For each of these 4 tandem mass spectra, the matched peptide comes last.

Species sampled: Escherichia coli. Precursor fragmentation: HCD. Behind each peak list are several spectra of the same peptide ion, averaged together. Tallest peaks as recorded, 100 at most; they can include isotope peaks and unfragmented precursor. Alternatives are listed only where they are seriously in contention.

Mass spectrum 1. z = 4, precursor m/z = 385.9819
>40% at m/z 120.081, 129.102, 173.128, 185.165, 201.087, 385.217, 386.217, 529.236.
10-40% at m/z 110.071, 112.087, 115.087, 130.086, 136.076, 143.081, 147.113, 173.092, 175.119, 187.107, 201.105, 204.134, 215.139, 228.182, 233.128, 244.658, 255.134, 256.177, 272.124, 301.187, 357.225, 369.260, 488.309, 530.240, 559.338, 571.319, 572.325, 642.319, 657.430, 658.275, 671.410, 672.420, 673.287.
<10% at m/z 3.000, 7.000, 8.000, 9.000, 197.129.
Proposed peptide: RVLSDVSLELKPGK - 0.99
Modified residues: none; Monoisotopic mass: 1539.8984 Da; Intensity explained: 33%
Peak assignments: 129.102 is y(1)-H2O, 120.081 is b(2)-NH3^2+, 301.187 is y(3), 571.319 is b(5), 256.177 is b(2), 147.113 is y(1), 671.410 is y(6), 369.260 is b(3), 130.086 is y(1)-NH3, 187.107 is y(2)-NH3, 672.420 is y(6) M+1, 228.182 is a(2), 572.325 is b(5) M+1, 204.134 is y(2), 112.087 is imm(R-NH3)

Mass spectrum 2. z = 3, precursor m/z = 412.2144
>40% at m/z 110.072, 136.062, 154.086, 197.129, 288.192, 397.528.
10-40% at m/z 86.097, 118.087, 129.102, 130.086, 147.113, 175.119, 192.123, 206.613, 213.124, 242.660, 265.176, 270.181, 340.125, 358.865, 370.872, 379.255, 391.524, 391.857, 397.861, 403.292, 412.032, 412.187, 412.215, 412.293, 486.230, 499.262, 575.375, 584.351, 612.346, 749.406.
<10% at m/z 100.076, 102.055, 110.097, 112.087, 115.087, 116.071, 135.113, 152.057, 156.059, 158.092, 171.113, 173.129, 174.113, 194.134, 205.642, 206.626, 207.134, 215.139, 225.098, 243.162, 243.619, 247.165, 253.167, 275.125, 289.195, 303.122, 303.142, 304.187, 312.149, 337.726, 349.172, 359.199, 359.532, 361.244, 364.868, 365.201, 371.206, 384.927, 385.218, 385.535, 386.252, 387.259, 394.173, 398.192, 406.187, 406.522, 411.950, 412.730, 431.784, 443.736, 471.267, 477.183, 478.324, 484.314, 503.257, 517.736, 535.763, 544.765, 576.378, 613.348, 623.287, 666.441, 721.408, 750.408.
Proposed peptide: RPSGTIHHSDK - 0.99
Modified residues: none; Monoisotopic mass: 1233.6214 Da; Intensity explained: 33%
Peak assignments: 110.072 is imm(H), 129.102 is y(1)-H2O, 86.097 is imm(L/I), 130.086 is y(1)-NH3, 584.351 is a(6), 499.262 is b(5), 612.346 is b(6), 147.113 is y(1), 749.406 is b(7), 486.230 is y(4), 340.125 is internal HSD, 412.215 is precursor^3+, 112.087 is imm(R-NH3), 349.172 is y(3), 303.142 is y(5)-H2O^2+, 312.149 is y(5)^2+, 721.408 is a(7), 750.408 is b(7) M+1, 613.348 is b(6) M+1, 623.287 is y(5), 477.183 is internal HHSD, 544.765 is b(10)^2+, 243.619 is y(4)^2+, 471.267 is a(5), 535.763 is b(10)-H2O^2+, 443.736 is b(8)^2+

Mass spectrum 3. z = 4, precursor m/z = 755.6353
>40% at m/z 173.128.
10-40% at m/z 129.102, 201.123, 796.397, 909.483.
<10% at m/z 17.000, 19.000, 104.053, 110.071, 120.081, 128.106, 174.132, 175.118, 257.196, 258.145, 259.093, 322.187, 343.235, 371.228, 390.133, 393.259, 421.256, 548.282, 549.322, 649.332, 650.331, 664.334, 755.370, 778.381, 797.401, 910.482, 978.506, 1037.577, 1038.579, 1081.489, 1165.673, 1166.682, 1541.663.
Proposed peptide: SIGLIHQDNSTDAMEEIKKIFTPEFR - 0.90
Modified residues: none; Monoisotopic mass: 3018.5121 Da; Intensity explained: 90%
Peak assignments: 173.128 is a(2), 201.123 is b(2), 796.397 is y(6), 909.483 is y(7), 1037.577 is y(8), 174.132 is a(2) M+1, 548.282 is y(4), 110.071 is imm(H), 258.145 is b(3), 322.187 is y(2), 1038.579 is y(8) M+1, 649.332 is y(5), 1165.673 is y(9), 910.482 is y(7) M+1, 120.081 is imm(F), 797.401 is y(6) M+1, 421.256 is internal GLIH, 978.506 is b(9), 371.228 is b(4), 175.118 is y(1), 104.053 is imm(M), 343.235 is a(4), 778.381 is y(6)-H2O, 1166.682 is y(9) M+1, 390.133 is internal MEE, 650.331 is y(5) M+1, 257.196 is internal KK, 259.093 is internal EE

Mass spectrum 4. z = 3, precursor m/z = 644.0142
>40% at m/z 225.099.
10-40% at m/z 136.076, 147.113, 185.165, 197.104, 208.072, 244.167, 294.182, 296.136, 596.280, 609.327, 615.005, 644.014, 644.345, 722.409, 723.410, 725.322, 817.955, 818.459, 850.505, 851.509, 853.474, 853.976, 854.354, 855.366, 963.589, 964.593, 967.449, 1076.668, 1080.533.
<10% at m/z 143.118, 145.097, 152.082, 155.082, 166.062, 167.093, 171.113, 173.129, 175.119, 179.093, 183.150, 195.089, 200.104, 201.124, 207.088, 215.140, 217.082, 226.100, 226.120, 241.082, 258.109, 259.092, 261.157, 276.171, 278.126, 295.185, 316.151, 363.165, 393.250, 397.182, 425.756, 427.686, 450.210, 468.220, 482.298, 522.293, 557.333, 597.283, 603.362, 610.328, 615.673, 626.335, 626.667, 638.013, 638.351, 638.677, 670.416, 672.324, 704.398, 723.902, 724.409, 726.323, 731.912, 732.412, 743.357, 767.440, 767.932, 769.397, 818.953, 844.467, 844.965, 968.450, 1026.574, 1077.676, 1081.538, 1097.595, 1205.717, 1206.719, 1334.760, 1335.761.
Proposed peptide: SHATAQEEILKLSEVFK - 0.99
Modified residues: none; Monoisotopic mass: 1929.0207 Da; Intensity explained: 77%
Peak assignments: 225.099 is b(2), 853.474 is y(15)^2+, 644.345 is precursor^3+ M+1, 722.409 is y(6), 294.182 is y(2), 850.505 is y(7), 644.014 is precursor^3+, 853.976 is y(15)^2+ M+1, 147.113 is y(1), 296.136 is b(3), 963.589 is y(8), 609.327 is y(5), 197.104 is a(2), 967.449 is b(9), 817.955 is y(14)^2+, 723.410 is y(6) M+1, 725.322 is b(7), 818.459 is y(14)^2+ M+1, 851.509 is y(7) M+1, 615.005 is y(16)^3+, 1080.533 is b(10), 964.593 is y(8) M+1, 596.280 is b(6), 1076.668 is y(9), 1334.760 is y(11), 393.250 is y(3), 1205.717 is y(10), 201.124 is internal LS, 226.100 is b(2) M+1, 968.450 is b(9) M+1, 468.220 is b(5), 818.953 is y(14)^2+ M+2, 397.182 is b(4), 638.351 is precursor-H2O^3+ M+1, 638.013 is precursor-H2O^3+, 1081.538 is b(10) M+1, 450.210 is b(5)-H2O, 425.756 is y(7)^2+, 207.088 is b(2)-H2O, 173.129 is internal LS-CO, 200.104 is internal AQ, 316.151 is internal SEV, 278.126 is b(3)-H2O, 1335.761 is y(11) M+1, 610.328 is y(5) M+1, 1077.676 is y(9) M+1, 731.912 is y(12)^2+, 726.323 is b(7) M+1, 844.467 is y(15)-H2O^2+, 1206.719 is y(10) M+1, 276.171 is y(2)-H2O, 844.965 is y(15)-H2O^2+ M+1, 704.398 is y(6)-H2O, 295.185 is y(2) M+1, 427.686 is b(8)^2+, 603.362 is y(10)^2+, 482.298 is y(8)^2+, 258.109 is internal QE, 732.412 is y(12)^2+ M+1, 259.092 is internal EE, 522.293 is y(4), 363.165 is b(7)^2+, 241.082 is internal EE-H2O, 724.409 is y(6) M+2, 638.677 is precursor-H2O^3+ M+2, 769.397 is b(14)^2+, 597.283 is b(6) M+1, 217.082 is internal SE